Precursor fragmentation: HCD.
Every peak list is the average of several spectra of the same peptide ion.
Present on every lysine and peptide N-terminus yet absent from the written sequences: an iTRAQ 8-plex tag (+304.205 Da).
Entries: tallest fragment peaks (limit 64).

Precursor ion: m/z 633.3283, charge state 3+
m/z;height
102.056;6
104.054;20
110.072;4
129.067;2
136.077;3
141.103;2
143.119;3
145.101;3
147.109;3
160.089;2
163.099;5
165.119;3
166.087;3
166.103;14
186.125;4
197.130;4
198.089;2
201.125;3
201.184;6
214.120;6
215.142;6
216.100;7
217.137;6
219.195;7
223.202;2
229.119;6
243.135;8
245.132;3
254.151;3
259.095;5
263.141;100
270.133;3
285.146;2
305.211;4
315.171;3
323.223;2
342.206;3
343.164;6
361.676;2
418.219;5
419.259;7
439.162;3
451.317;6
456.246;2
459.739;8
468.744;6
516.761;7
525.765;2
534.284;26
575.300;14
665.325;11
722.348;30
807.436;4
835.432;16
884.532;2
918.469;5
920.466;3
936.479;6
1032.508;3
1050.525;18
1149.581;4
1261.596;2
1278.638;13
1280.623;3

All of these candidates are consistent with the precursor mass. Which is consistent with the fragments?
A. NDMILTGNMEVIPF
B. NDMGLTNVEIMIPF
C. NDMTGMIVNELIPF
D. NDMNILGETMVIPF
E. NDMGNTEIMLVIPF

Which one? B, NDMGLTNVEIMIPF. How many b and y ions does each candidate match? 5 for A, 11 for B, 6 for C, 5 for D and 6 for E.

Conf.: 0.99
Identified fragments: 102.06: Imm-E; 104.05: Imm-M; 166.09: y1; 186.13: int(NV-CO); 197.13: int(LT-H2O); 198.09: int(TN-H2O); 201.13: int(VE-CO); 214.12: int(NV); 215.14: int(LT); 216.10: int(TN); 229.12: int(VE); 243.14: int(EI); 245.13: y2-H2O; 263.14: y2; 305.21: intact tag; 315.17: int(TNV); 342.21: int(VEI); 343.16: int(NVE); 419.26: b1; 456.25: int(NVEI); 534.28: b2; 665.33: b3; 722.35: b4; 807.44: a5; 835.43: b5; 918.47: b6-H2O; 936.48: b6; 1032.51: b7-H2O; 1050.53: b7; 1149.58: b8; 1261.60: b9-NH3; 1278.64: b9